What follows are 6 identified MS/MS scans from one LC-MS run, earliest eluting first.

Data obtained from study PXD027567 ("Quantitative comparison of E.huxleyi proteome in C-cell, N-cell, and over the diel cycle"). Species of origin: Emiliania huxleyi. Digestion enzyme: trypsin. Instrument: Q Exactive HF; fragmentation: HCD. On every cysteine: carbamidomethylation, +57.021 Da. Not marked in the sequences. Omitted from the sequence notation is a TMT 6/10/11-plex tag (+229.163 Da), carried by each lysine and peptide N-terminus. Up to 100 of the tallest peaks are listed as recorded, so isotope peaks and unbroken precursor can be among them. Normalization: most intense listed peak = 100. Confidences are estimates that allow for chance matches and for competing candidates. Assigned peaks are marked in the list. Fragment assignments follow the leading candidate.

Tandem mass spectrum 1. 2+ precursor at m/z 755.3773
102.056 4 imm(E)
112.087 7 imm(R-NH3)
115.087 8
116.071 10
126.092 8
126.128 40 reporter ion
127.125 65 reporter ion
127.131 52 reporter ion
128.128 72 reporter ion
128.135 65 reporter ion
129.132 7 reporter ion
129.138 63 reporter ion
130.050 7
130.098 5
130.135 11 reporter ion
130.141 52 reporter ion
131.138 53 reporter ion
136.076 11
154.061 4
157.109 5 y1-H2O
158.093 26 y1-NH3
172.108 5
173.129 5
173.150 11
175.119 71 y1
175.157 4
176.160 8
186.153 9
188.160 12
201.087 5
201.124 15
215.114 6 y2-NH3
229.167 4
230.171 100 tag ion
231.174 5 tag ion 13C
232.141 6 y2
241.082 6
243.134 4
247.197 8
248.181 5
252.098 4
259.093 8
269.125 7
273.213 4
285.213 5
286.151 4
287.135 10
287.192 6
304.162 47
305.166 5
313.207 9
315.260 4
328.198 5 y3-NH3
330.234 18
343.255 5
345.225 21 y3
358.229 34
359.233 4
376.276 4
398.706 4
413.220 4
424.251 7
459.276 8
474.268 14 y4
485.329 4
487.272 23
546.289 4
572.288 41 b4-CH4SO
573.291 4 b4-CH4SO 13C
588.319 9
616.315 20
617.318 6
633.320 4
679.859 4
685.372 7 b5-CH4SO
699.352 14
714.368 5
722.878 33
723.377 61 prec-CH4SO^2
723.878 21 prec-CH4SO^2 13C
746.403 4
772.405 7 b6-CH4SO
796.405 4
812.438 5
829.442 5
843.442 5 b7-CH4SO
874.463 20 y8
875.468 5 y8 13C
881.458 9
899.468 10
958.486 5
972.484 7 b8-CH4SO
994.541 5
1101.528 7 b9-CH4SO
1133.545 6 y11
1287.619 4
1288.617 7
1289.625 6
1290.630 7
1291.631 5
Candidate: M[Oxidation]GSDISAEELGR
P(correct): 99%
Precursor neutral mass: 1508.740 Da

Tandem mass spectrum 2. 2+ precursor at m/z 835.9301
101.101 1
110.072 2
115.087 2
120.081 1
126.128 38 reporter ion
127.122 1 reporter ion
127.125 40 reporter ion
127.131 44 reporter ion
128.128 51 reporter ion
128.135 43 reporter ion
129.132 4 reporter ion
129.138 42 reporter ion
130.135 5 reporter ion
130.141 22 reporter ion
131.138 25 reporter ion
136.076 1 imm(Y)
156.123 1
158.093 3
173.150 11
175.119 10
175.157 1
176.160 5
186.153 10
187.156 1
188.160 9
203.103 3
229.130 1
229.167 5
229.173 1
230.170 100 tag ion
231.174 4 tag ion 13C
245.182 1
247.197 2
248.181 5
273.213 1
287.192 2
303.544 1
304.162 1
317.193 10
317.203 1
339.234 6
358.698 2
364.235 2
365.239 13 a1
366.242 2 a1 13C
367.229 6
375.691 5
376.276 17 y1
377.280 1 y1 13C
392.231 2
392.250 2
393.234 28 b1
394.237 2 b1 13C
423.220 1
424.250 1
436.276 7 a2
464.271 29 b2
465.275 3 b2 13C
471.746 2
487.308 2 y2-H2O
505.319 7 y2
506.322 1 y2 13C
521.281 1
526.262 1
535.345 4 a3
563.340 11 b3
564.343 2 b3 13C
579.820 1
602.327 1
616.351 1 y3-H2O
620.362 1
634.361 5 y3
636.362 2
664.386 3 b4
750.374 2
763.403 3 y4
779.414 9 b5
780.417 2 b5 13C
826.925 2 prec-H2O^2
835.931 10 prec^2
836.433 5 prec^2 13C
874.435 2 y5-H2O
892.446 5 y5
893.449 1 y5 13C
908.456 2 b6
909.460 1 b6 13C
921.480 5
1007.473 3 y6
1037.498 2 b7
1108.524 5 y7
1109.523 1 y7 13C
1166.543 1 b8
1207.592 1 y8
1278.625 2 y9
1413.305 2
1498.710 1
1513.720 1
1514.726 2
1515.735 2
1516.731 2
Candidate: YAVTDEEEEK
P(correct): 99%
Precursor neutral mass: 1669.846 Da

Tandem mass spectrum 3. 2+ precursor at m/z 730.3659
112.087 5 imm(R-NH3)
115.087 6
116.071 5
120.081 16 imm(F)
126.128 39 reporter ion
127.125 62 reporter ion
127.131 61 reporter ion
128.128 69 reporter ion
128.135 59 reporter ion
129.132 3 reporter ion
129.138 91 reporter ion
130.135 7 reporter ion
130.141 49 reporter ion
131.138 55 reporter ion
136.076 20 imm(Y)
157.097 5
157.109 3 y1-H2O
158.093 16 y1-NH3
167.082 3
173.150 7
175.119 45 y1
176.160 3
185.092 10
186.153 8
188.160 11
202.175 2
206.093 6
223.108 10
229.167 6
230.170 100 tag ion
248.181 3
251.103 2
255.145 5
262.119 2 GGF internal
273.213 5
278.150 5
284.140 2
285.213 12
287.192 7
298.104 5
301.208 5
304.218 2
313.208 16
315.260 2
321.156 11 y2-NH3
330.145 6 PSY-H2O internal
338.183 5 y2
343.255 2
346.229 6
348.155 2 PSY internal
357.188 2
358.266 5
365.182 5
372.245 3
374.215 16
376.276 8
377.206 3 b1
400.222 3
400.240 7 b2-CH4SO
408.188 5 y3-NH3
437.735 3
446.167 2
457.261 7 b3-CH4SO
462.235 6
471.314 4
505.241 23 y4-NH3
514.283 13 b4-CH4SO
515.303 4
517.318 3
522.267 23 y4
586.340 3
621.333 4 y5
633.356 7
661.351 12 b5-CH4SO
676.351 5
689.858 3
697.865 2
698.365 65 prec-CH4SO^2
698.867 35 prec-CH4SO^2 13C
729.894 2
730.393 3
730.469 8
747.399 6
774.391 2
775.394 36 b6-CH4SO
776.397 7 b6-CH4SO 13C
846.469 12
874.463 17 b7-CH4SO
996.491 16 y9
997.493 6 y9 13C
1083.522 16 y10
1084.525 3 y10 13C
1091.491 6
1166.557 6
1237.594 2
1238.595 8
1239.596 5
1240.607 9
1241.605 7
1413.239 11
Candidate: M[Oxidation]SGGFNVPSYR
P(correct): 99%
Precursor neutral mass: 1458.717 Da

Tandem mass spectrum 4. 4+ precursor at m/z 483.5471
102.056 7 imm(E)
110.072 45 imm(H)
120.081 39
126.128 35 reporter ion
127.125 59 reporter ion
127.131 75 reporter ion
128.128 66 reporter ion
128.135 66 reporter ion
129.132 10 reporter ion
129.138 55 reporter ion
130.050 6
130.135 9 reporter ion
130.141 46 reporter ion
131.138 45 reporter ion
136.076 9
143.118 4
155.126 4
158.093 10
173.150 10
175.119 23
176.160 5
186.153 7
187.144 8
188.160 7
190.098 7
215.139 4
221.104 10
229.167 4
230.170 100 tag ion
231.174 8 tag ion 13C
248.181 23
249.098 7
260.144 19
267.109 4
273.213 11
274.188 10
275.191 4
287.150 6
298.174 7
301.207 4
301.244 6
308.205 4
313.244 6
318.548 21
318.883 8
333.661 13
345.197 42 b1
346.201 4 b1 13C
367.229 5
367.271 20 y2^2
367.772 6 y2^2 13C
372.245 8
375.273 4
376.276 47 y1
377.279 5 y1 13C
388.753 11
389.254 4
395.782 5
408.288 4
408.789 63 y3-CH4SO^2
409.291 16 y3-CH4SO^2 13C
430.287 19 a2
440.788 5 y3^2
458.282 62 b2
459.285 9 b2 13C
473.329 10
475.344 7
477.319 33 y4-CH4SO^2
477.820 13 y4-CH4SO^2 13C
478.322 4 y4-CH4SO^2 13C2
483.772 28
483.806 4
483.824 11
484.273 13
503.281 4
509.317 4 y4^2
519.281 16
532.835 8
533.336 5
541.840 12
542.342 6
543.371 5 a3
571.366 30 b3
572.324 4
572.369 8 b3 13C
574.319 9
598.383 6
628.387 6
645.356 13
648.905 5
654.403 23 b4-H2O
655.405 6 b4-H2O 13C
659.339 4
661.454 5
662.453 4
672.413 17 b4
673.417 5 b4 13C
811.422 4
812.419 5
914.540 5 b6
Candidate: DIITLEHM[Oxidation]KK
P(correct): 99%
Precursor neutral mass: 1930.159 Da

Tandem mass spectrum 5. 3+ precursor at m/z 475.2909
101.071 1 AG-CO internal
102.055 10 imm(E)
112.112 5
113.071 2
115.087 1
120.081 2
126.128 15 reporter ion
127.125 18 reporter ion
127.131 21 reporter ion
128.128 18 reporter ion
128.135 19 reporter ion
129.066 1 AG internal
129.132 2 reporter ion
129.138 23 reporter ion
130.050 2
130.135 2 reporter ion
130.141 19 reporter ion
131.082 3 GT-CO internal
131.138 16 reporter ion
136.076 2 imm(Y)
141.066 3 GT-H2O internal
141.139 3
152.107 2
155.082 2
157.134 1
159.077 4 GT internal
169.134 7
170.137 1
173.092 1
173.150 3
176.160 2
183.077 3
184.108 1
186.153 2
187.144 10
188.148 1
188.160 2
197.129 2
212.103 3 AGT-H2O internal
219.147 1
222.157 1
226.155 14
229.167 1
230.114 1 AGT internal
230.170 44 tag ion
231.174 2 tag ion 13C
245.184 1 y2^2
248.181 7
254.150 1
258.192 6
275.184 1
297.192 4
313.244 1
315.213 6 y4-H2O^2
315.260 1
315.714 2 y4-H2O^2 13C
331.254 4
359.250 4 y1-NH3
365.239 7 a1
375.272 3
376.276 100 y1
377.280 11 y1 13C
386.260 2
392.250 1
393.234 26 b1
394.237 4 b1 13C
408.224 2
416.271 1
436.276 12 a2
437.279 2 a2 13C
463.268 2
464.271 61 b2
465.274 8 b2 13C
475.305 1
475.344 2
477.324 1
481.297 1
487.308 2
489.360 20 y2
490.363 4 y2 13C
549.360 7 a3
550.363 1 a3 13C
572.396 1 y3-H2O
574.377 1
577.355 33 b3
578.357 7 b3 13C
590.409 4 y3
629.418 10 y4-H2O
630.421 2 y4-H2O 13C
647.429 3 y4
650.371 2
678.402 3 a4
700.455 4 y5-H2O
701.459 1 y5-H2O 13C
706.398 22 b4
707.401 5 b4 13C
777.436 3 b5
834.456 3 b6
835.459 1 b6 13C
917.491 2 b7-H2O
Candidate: YAIEAGTIK
P(correct): 99%
Precursor neutral mass: 1422.851 Da

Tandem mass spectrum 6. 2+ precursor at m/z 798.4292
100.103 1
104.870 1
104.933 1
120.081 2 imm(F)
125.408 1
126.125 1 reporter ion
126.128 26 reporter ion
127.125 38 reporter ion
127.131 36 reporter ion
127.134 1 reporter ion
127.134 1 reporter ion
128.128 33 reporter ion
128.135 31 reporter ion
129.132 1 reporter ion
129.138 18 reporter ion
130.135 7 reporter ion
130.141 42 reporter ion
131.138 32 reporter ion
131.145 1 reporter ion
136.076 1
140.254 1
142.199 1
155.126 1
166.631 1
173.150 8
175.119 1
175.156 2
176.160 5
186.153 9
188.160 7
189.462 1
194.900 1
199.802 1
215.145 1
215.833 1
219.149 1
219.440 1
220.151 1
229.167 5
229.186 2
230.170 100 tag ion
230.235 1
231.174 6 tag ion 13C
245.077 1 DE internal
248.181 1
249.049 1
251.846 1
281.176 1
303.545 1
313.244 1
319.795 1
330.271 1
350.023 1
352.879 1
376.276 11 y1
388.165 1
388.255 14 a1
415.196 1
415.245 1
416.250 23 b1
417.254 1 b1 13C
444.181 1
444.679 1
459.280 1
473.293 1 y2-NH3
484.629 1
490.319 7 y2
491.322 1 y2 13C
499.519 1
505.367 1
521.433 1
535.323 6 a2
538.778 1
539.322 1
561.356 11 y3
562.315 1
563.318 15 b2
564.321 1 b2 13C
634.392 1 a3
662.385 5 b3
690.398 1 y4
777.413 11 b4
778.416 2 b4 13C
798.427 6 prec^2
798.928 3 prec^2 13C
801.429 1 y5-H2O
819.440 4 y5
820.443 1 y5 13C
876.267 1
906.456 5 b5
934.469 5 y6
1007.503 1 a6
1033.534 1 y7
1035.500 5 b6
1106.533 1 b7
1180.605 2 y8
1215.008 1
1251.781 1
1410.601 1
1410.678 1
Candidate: WFVDEEANK
P(correct): 99%
Precursor neutral mass: 1594.844 Da